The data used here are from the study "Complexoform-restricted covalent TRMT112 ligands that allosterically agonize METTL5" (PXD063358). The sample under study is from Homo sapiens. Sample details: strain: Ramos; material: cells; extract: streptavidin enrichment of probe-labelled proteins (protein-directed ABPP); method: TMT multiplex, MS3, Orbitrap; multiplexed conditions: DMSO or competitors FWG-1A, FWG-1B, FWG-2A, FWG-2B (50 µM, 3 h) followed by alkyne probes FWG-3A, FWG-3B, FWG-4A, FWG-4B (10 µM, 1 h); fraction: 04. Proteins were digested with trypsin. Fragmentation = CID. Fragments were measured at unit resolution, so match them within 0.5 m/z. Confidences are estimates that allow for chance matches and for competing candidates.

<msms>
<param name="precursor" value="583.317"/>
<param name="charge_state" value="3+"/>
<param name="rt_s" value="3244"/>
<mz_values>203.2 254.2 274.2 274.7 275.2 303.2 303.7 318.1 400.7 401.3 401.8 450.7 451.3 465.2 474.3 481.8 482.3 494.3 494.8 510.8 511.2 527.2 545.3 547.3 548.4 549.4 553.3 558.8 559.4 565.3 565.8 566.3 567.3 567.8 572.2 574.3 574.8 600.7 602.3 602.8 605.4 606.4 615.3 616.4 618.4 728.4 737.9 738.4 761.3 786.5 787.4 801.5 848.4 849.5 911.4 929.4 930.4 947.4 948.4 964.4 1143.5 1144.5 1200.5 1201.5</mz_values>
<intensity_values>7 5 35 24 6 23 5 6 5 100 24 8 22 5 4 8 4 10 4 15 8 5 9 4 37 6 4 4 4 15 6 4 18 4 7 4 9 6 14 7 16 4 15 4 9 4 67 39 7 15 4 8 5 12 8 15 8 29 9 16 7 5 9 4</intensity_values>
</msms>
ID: SAADSISESVPVGPK[TMTpro] [high, 99%]
Mods: a TMTpro tag on K15; Calculated mass: 1746.9324 Da; Explained intensity: 52%; Cleavages seen: 8 of 14; Protein match: Ubiquitin carboxyl-terminal hydrolase 5 (USP5, P45974); Location: 779-793; Observed mass: 1746.929 Da; Order not shown by the fragments: S1-I6, P11-V12
Assignments:
ion	m/z
y_2++	274.7
y_3++	303.2
y_5++	401.3
y_6++	450.7
y_1	451.3
b_10-H2O++	465.2
b_10++	474.3
y_7++	494.3
b_6-H2O	527.2
b_6	545.3
y_2	548.4
y_2 isotope	549.4
y_8++	558.8
b_12++	572.2
b_13++	600.7
y_9++	602.3
y_3	605.4
y_3 isotope	606.4
b_8	761.3
y_13-H2O++	786.5
y_5	801.5
b_9	848.4
b_10-H2O	929.4
b_10-H2O isotope	930.4
b_10	947.4
b_10 isotope	948.4
b_12	1143.5
b_12 isotope	1144.5
b_13	1200.5
b_13 isotope	1201.5